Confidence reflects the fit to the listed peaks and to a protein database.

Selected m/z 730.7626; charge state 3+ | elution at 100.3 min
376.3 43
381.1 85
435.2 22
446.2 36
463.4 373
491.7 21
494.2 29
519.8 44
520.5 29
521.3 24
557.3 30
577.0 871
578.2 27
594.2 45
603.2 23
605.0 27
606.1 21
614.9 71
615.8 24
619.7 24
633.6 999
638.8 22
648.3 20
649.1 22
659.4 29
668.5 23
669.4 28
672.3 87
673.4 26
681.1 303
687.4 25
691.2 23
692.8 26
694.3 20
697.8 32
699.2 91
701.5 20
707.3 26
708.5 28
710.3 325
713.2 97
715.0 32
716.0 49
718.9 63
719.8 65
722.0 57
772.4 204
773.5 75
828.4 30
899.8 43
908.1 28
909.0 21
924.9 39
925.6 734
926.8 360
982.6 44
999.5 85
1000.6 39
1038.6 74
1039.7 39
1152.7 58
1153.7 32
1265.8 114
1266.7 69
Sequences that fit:
  (tmt)-VLDSGAPIK(ac)IPVGPETLGR (99%)
PTMs: a TMT 6/10/11-plex tag on the N-terminus and acetylation on K9
Formula: C96[13C]4H169N24[15N]O29
Calculated monoisotopic mass: 2189.2623 Da
Cleavages seen: 7 of 18
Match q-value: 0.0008
Protein: ATP synthase F(1) complex subunit beta, mitochondrial (ATP5F1B, P06576)
Position in protein: 125-143
Neutral mass: 2189.266 Da
Order not shown by the fragments: V1-A6, P7-I8, V12-G13, P14-E15, T16-R19
Peaks accounted for:
633.6 b_10(2+)
577.0 b_9(2+)
925.6 y_9
463.4 y_9(2+)
926.8 y_9 isotope
710.3 y_13(2+)
772.4 b_6
1265.8 b_10
672.3 y_6
999.5 b_18-H2O(2+)
773.5 b_6 isotope
1038.6 y_10
1266.7 b_10 isotope
1152.7 b_9
519.8 y_10(2+)
982.6 b_8
1039.7 y_10 isotope
446.2 y_4
1153.7 b_9 isotope
828.4 y_8
605.0 y_11(2+)
673.4 y_6 isotope

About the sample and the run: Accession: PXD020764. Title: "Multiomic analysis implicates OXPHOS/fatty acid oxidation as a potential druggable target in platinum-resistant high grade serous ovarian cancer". The sample under study is from Homo sapiens. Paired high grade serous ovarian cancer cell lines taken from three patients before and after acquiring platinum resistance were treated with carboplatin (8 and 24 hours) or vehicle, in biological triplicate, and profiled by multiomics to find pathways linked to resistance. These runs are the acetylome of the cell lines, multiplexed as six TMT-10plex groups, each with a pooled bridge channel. Sample details: material: cells; health: high grade serous ovarian cancer; extract: acetyl-lysine peptide enrichment (acetylome); multiplexed conditions: cell line pairs (platinum-sensitive and resistant), carboplatin 8 h, 24 h or vehicle, plus bridge channel. Protein cleavage by trypsin. How were the spectra acquired? On Orbitrap Fusion, using CID. Fragment m/z values are accurate only to about 0.5.